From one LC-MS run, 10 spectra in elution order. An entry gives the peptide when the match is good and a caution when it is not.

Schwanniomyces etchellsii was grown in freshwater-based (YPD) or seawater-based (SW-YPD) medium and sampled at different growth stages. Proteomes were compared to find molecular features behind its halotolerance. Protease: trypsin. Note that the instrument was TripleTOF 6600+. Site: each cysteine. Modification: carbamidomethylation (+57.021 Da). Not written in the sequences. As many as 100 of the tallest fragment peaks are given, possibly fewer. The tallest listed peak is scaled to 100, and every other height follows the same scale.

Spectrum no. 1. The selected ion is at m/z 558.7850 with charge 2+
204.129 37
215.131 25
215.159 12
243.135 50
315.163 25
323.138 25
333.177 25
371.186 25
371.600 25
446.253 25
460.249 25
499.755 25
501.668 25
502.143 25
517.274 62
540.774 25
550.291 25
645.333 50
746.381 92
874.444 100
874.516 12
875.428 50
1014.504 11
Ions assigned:
mz,ion
460.249,y4
517.274,y5
645.333,y6
746.381,y7
874.444,y8
243.135,b2
Peptide matches: {"LEQTQGDAVR": "99%"}
Chemical formula: C45H77N15O18 | Explained intensity: 47% | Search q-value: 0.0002

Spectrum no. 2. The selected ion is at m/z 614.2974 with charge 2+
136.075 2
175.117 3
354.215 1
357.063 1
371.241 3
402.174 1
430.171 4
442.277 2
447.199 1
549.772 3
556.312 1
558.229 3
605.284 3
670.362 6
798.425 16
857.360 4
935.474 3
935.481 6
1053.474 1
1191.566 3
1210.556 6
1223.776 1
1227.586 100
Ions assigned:
mz,ion
175.117,y1
371.241,y3
442.277,y4
556.312,y5
670.362,y6
798.425,y7
935.481,y8
549.772,y9²⁺
430.171,b3
558.229,b4
857.360,b7
1053.474,b9
354.215,y3-NH3
402.174,a3
605.284,precursor-H2O²⁺
1227.586,precursor
136.075,imm Y
Peptide matches: {"[Acetyl]-SYHQNNAPVR": "99%"}
Chemical formula: C52H78N18O17 | Explained intensity: 91% | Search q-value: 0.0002

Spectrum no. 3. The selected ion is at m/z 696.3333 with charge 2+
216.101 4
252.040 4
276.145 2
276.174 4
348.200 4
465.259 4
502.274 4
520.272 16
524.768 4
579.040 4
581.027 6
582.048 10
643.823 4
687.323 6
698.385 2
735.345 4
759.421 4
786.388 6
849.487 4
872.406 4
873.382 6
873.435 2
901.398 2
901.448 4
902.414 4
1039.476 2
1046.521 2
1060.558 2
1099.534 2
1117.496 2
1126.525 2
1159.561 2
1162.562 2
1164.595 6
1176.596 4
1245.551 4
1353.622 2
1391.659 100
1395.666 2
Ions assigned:
mz,ion
520.272,y4
786.388,y6
901.398,y7
1176.596,y9
216.101,b2
735.345,b6
872.406,b7
1245.551,b10
502.274,y4-H2O
1159.561,y9-NH3
643.823,y10-H2O²⁺
687.323,precursor-H2O²⁺
Peptide matches: {"SQFKDEHPFEK": "99%"}
Chemical formula: C63H90N16O20 | Explained intensity: 24% | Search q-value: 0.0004

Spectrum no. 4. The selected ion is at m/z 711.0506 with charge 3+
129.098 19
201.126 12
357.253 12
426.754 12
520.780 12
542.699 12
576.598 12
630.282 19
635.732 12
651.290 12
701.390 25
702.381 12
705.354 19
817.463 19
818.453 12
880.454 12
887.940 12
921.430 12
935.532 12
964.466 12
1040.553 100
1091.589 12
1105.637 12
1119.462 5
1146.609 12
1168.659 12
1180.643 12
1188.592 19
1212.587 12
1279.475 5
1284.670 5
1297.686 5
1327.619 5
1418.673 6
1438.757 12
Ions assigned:
mz,ion
357.253,y3
701.390,y6
1040.553,y9
520.780,y9²⁺
1091.589,b9
887.940,b15²⁺
880.454,y15-NH3²⁺
705.354,b6-NH3
817.463,b7-H2O
818.453,b7-NH3
Peptide matches: {"QILHETLQQPELQDTPIK": "60%"}

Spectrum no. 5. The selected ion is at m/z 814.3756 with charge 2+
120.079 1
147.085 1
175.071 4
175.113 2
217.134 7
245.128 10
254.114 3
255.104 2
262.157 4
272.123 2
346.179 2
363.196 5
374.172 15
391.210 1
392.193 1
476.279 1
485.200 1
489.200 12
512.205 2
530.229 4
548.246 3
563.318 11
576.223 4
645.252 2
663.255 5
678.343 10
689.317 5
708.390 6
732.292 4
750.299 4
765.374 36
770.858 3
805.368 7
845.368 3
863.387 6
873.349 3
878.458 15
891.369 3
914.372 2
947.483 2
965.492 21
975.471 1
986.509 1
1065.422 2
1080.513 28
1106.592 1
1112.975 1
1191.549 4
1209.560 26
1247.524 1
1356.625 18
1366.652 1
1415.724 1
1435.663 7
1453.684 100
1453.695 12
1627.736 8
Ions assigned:
mz,ion
363.196,y3
476.279,y4
563.318,y5
678.343,y6
765.374,y7
878.458,y8
965.492,y9
1080.513,y10
1209.560,y11
1356.625,y12
1453.684,y13
770.858,y14²⁺
175.071,b2
272.123,b3
548.246,b5
663.255,b6
750.299,b7
863.387,b8
1065.422,b10
245.128,y2-NH3
947.483,y9-H2O
1191.549,y11-H2O
1435.663,y13-H2O
254.114,b3-H2O
530.229,b5-H2O
645.252,b6-H2O
732.292,b7-H2O
845.368,b8-H2O
1247.524,b12-H2O
805.368,precursor-H2O²⁺
1627.736,precursor
374.172,int PFE
489.200,int PFED
689.317,int PFEDSL
120.079,imm F
Peptide matches: {"SSPFEDSLSDSLTSR": "99%"}
Chemical formula: C67H106N18O29 | Explained intensity: 86% | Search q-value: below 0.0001

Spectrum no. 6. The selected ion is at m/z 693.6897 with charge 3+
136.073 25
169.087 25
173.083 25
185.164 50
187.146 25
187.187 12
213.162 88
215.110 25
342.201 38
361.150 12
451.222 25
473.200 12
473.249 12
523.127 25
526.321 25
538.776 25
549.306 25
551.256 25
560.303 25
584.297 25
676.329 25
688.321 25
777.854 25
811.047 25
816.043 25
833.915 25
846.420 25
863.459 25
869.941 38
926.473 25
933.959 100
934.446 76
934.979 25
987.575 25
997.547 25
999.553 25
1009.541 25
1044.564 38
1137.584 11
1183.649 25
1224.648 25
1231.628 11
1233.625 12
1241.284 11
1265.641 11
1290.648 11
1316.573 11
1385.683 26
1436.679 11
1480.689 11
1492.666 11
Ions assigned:
mz,ion
676.329,y6
846.420,y8
1137.584,y10
833.915,y15²⁺
933.959,y17²⁺
213.162,b2
342.201,b3
526.321,b5
1233.625,b11
560.303,y10-H2O²⁺
185.164,a2
136.073,imm Y
Peptide matches: {"IVEALEEASKYVANDTQAK": "90%"}
Chemical formula: C90H147N23O33 | Explained intensity: 34% | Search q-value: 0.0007

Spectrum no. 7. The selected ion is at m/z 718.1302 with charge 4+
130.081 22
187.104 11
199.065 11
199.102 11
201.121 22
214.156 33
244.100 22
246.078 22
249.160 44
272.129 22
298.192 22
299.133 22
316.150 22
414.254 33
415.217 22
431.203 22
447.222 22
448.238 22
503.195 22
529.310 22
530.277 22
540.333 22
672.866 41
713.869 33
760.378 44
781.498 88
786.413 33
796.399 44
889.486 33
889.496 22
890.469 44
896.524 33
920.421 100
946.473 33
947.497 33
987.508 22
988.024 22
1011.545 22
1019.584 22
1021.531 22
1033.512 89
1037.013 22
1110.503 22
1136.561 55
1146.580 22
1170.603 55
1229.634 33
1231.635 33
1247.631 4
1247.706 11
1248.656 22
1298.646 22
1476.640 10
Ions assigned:
mz,ion
889.486,y8
1231.635,y11
672.866,y12²⁺
987.508,y17²⁺
781.498,b7
896.524,b8
1170.603,b10
1298.646,b11
713.869,b12²⁺
503.195,int IDNC
Peptide matches: {"KLGQQLIDNCQQVLQVDPAFKDVGR": "90%"}
Chemical formula: C124H205N37O39S | Explained intensity: 24% | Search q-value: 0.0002

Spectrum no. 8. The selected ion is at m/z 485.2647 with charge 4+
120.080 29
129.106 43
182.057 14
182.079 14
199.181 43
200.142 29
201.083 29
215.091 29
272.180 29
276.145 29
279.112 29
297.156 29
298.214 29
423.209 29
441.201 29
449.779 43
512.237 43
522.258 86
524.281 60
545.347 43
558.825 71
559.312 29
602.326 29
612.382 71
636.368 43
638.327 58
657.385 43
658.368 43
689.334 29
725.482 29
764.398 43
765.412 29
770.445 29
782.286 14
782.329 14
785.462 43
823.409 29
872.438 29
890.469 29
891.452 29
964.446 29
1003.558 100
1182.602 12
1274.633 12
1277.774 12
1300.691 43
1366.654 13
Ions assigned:
mz,ion
545.347,y4
890.469,y7
1003.558,y8
558.825,y9²⁺
602.326,y10²⁺
1300.691,y11
524.281,b4
638.327,b5
200.142,y3-NH3²⁺
872.438,y7-H2O
1274.633,b11-H2O
120.080,imm F
Peptide matches: {"TFKFNPSLLEDTEKLR": "90%"}
Chemical formula: C88H140N22O27 | Explained intensity: 32% | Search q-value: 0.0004

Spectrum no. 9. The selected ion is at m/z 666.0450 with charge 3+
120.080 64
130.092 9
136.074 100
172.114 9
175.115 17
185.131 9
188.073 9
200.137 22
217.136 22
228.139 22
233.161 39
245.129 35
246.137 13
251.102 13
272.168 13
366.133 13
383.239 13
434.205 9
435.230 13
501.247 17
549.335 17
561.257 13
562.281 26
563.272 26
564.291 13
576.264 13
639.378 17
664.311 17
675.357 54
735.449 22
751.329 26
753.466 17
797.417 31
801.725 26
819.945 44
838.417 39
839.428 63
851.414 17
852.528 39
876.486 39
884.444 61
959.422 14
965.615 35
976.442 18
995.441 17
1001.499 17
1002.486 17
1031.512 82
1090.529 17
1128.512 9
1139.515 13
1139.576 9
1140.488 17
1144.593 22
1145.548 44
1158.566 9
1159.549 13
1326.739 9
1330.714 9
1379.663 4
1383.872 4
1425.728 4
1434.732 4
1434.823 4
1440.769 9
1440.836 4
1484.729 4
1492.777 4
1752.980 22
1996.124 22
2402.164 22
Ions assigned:
mz,ion
383.239,y3
797.417,y7
884.444,y8
1031.512,y9
1144.593,y10
1330.714,y12
185.131,b3²⁺
753.466,b7
852.528,b8
965.615,b9
564.291,y10-NH3²⁺
120.080,b2-NH3²⁺
735.449,b7-H2O
1996.124,precursor
Peptide matches: {"RVLPTVSVLFSGEIDHVK": "90%"}
Chemical formula: C91H150N24O26 | Explained intensity: 28% | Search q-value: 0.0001

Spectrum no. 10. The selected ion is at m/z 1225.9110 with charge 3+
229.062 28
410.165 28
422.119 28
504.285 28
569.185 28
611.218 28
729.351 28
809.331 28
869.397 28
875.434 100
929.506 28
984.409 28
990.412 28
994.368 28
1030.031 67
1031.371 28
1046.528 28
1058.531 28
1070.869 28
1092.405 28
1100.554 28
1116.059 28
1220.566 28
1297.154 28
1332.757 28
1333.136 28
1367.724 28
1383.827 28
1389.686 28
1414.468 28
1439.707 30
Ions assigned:
mz,ion
504.285,y4
875.434,y7
929.506,y16²⁺
1030.031,y18²⁺
1116.059,y20²⁺
1297.154,y23²⁺
229.062,b2-NH3
994.368,b8-H2O
569.185,int MYNC
Peptide matches: {"NMYNCDTLAAYQATSNTIRDGLLVDWANTQQK": "60%"}